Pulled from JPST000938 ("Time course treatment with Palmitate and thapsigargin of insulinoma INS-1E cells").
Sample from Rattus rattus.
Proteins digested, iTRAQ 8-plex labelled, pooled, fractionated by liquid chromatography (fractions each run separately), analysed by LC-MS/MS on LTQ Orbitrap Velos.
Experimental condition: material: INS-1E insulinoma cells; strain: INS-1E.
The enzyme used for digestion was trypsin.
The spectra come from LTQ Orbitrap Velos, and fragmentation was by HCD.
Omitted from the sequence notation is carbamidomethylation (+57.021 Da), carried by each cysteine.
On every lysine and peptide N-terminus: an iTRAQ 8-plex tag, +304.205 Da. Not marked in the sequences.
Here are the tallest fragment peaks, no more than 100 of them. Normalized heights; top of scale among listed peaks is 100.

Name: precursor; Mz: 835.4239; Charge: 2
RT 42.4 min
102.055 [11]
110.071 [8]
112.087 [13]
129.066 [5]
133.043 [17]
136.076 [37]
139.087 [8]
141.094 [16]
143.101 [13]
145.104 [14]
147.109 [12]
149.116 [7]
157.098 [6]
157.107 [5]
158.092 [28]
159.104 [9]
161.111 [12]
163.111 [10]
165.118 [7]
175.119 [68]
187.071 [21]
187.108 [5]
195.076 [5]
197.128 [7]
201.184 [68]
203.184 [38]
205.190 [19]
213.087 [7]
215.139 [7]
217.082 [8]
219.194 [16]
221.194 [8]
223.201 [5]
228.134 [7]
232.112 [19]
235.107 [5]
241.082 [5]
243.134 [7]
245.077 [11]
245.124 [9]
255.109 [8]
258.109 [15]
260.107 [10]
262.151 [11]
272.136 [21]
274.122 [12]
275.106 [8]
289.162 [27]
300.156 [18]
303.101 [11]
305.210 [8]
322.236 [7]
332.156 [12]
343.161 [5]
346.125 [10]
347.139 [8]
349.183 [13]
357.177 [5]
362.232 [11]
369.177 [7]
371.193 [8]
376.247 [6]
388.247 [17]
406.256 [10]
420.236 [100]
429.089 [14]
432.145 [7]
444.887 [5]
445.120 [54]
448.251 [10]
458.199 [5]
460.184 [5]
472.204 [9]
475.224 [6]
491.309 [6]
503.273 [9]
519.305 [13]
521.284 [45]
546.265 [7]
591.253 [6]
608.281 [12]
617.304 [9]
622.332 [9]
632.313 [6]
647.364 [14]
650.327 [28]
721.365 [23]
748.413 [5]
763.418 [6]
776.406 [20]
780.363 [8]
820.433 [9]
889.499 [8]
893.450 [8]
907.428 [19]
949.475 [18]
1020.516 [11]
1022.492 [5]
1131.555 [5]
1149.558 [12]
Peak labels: y1 +R 175.12; y2 +S 262.15; y3 +S 349.18; y4 +V 448.25; y5 +C 608.28; y6 +I 721.37; y8 +GE 907.43; y9 +I 1020.52; y10 +E 1149.56; b1 +T 406.26; b2 +D 521.28; b3 +E 650.33; b4 +I 763.42; b5 +G 820.43; b6 +E 949.48; y1-H2O 157.11; y1-NH3 158.09; y2-NH3 245.12; y3-NH3 332.16; y5-NH3 591.25; y10-H2O 1131.56; b2-H2O 503.27; b3-H2O 632.31; a3 622.33; EIG internal 300.16; CVS internal 347.14; GEIC internal 460.18; E immonium 102.06; R-NH3 immonium 112.09; C(cam) immonium 133.04; cleaved tag 305.21
Peptide call: TDEIGEICVSSR (99%)
Mods: only the fixed ones
Chemical formula: C61[13C]7H116N19[15N]O26S
Precursor mass error: +2.2 ppm